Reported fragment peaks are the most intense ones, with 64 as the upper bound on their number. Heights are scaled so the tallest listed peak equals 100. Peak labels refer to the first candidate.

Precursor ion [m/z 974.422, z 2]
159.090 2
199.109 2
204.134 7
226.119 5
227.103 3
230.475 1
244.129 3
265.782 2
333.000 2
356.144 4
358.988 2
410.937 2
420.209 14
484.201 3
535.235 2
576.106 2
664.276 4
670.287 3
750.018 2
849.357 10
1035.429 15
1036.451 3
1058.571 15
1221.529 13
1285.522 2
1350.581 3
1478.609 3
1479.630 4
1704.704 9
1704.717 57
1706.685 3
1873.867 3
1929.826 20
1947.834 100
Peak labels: {"immonium W": 159.09, "y2": 204.13, "b2-H2O": 226.12, "b2-NH3": 227.10, "b2": 244.13, "PEE internal": 356.14, "y4": 420.21, "PEEQ internal": 484.20, "y5": 535.24, "y6": 664.28, "PEEQW internal": 670.29, "y8": 849.36, "y9": 1035.43, "y12": 1478.61, "y14": 1704.72, "precursor": 1947.83}
Proposed peptide: DKPEEQWWNAEDSEGK
Estimated confidence: 0.99
PTMs: none
Explained intensity: 72%
Backbone bonds with an ion: 8 of 15
Protein: Adapter molecule crk (CRK, P46108)
Organism: Homo sapiens
Observed mass: 1946.829 Da
Stretches of unproven order: D1-K2, P3-E4, E5-W7, N9-A10, S13-E14, G15-K16

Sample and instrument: Biological source: Homo sapiens. Sample conditions: strain: HCT116; material: cells; treatment: doxorubicin and biotin; dose: doxorubicin 1 µM; biotin 50 µM; time: 24 h; medium: McCoy's 5A with dialyzed FBS; extract: streptavidin enrichment of biotinylated proteins. The proteins underwent trypsin digestion. Measurements were performed with Q Exactive as the instrument. Peaks come from MaxQuant's processed lists, in which most multiply charged fragments are given as 1+.